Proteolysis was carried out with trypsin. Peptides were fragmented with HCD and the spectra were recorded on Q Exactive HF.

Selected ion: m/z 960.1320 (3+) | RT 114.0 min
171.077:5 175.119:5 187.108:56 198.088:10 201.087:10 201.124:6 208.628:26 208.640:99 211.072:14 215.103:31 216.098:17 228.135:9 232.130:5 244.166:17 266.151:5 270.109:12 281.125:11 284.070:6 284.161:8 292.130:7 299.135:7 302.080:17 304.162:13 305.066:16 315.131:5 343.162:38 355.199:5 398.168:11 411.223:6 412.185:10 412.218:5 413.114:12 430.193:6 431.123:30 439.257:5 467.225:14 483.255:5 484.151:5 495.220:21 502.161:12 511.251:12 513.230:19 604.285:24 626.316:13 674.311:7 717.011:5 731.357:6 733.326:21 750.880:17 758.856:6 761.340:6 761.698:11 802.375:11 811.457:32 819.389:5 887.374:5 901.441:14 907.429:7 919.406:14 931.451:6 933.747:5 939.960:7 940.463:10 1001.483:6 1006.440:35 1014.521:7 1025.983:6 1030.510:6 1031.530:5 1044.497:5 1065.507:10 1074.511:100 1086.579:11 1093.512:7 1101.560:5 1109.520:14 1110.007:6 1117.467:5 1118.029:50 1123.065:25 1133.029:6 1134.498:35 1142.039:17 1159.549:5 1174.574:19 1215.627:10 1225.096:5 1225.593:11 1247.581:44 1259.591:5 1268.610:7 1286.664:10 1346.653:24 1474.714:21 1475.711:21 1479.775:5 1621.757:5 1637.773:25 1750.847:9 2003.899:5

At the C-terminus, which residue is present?
Glutamate, E.

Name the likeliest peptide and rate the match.
DVQSTLSPGDQLYQVIQSWEHYRE (very high, 99%)

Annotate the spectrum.
m/z 304.16: y2 +RE
m/z 467.23: y3 +Y
m/z 604.29: y4 +H
m/z 733.33: y5 +E
m/z 919.41: y6 +W
m/z 1006.44: y7 +S
m/z 1134.50: y8 +Q
m/z 1247.58: y9 +I
m/z 1346.65: y10 +V
m/z 1474.71: y11 +Q
m/z 1637.77: y12 +Y
m/z 819.39: y12++
m/z 1750.85: y13 +L
m/z 939.96: y14++ +Q
m/z 1025.98: y16++ +GD
m/z 1074.51: y17++ +P
m/z 1118.03: y18++ +S
m/z 1174.57: y19++ +L
m/z 1225.10: y20++ +T
m/z 1268.61: y21++ +S
m/z 215.10: b2 +DV
m/z 343.16: b3 +Q
m/z 430.19: b4 +S
m/z 731.36: b7 +TLS
m/z 1117.47: y8-NH3
m/z 931.45: y14-NH3++
m/z 1065.51: y17-H2O++
m/z 1109.52: y18-NH3++
m/z 412.19: b4-H2O
m/z 513.23: b5-H2O
m/z 626.32: b6-H2O
m/z 187.11: a2
m/z 198.09: int. QS-H2O
m/z 201.12: int. LS
m/z 216.10: int. QS
m/z 228.14: int. VQ
m/z 270.11: int. PGD
m/z 292.13: int. YQ
m/z 355.20: int. LSPG
m/z 398.17: int. PGDQ
m/z 511.25: int. PGDQL
m/z 674.31: int. PGDQLY
m/z 940.46: y14++ M+1
m/z 1225.59: y20++ M+1
m/z 1475.71: y11 M+1

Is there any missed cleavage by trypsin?
The sequence shows 1: after R23.

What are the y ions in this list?
y2, y3, y4, y5, y6, y7, y8, y9, y10, y11, y12, y13, y14, y16, y17, y18, y19, y20 and y21.